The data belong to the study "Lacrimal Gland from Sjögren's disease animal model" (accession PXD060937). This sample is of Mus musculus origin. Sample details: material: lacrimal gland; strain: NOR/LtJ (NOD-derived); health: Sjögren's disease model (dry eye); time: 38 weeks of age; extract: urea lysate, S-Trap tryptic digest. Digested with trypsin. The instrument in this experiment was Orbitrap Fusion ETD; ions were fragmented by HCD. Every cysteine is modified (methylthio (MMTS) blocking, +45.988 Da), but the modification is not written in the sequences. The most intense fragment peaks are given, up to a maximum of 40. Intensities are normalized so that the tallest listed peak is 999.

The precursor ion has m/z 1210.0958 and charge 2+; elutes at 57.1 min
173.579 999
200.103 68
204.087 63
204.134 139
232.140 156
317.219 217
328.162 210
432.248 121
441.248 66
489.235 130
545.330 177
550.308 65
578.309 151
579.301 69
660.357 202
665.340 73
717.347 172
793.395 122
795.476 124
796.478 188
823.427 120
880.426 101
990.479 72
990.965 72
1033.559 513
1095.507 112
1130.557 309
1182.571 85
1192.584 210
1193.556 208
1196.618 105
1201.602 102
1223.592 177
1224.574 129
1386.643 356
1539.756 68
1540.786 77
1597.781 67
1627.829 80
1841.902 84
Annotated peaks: y2 204.13, y3 317.22, y4 432.25, y5 545.33, y6 660.36, y7 823.43, y9 1033.56, y10 1196.62, y13 1539.76, y16 1841.90, b2 200.10, b3 328.16, b4 441.25, b5 578.31, b6 665.34, b7 793.40, b8 880.43, b10 1095.51, b11 1223.59, b12 1386.64, a5 550.31, prec-NH3²⁺ 1201.60, PLYD internal 489.24, PLYDLD internal 717.35
Likeliest peptide: AQQIHSQSSQQYPLYDLDLGK [very high]
Precursor mass error: -1.9 ppm
Matched intensity: 56%
Cleavages seen: 16 of 20
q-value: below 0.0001
Protein match: Desmoplakin (Dsp, E9Q557)
Taxon: Mus musculus
Neutral mass: 2418.177 Da
Order not shown by the fragments: A1-Q2, S9-Q10, P13-L14, G20-K21